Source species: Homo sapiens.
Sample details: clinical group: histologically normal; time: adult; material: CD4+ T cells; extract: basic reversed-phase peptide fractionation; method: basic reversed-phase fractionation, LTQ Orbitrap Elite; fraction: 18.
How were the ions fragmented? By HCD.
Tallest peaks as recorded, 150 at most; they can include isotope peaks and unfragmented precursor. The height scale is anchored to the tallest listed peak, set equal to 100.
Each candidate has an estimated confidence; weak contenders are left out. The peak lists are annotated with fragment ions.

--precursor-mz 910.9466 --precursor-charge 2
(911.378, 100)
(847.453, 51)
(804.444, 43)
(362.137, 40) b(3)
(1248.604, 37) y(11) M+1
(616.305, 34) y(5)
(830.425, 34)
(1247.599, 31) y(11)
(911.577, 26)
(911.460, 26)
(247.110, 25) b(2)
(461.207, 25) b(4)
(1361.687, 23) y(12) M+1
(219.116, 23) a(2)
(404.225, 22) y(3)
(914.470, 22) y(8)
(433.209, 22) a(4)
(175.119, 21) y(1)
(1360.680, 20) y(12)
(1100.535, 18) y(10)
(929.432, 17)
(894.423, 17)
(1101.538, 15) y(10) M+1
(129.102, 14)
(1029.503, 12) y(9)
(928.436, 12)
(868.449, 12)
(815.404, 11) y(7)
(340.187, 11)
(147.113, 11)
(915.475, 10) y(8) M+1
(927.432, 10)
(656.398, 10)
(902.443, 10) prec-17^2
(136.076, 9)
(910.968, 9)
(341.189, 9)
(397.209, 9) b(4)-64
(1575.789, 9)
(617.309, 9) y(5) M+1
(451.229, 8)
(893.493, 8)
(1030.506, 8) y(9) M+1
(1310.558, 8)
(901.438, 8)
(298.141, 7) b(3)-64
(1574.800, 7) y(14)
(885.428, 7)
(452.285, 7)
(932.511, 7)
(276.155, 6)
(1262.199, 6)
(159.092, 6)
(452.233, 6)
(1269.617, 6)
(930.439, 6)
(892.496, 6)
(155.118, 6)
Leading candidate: M[Oxidation]VDVIFADVAQPDQTR
Estimated probability: 0.99
Other possibilities: none
Modified residues: oxidation on M1
Mass error: +0.7 ppm
Intensity explained: 47%
Cleavages seen: 11 of 15
Source protein: rRNA 2'-O-methyltransferase fibrillarin (FBL, P22087)
Position in protein: 229-244
Species: Homo sapiens